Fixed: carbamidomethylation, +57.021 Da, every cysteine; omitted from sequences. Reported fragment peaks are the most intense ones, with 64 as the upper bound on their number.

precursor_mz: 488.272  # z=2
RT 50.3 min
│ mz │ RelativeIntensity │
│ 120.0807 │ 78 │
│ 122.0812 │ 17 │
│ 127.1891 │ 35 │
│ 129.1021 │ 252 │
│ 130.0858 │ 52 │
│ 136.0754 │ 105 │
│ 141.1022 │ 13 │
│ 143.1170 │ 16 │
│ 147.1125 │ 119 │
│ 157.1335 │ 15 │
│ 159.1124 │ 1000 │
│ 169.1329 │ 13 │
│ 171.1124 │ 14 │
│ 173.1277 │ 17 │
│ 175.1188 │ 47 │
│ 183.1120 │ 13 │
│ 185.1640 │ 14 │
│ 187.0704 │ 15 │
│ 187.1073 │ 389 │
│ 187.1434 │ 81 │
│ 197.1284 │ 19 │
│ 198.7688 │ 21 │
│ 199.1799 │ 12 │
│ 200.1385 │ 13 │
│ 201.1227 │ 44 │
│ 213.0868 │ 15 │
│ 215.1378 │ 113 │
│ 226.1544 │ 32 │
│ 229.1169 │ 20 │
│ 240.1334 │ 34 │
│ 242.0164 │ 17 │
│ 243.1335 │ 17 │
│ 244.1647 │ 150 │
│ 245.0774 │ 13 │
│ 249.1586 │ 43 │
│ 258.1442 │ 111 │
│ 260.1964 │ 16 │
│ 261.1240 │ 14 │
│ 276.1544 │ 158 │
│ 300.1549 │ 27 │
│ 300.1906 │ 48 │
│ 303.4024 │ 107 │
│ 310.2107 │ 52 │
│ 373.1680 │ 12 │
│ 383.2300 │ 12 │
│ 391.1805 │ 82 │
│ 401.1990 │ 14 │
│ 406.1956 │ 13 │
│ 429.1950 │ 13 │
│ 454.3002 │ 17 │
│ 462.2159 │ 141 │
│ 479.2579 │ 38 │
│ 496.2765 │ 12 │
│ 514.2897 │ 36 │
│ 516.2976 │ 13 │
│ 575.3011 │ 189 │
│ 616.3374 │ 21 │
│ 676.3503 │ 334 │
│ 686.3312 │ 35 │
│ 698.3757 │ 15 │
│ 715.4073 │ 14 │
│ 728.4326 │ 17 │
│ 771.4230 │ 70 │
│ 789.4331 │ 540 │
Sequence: SVLTLADEK, 99%
Modified residues: none | Elemental formula: C42H74N10O16 | Calculated monoisotopic mass: 974.5284 Da | Bond coverage: 7 of 8 | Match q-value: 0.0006 | Precursor neutral mass: 974.529 Da | Order not fixed by the main ion series: S1-V2
Marked peaks: y1 = 147.11 | y2 = 276.15 | y3 = 391.18 | y4 = 462.22 | y5 = 575.30 | y6 = 676.35 | y7 = 789.43 | b2 = 187.11 | b3 = 300.19 | y1-H2O = 129.10 | y1-NH3 = 130.09 | y2-H2O = 258.14 | y3-H2O = 373.17 | y7-H2O = 771.42 | b4-H2O = 383.23 | a2 = 159.11 | internal AD = 187.07 | internal LT-CO = 187.14 | internal LT-H2O = 197.13 | internal LT = 215.14 | internal DE = 245.08 | internal LAD = 300.15 | internal TLAD = 401.20 | internal LADE = 429.20

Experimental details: The proteins were cleaved with trypsin. Method used for fragmentation: HCD.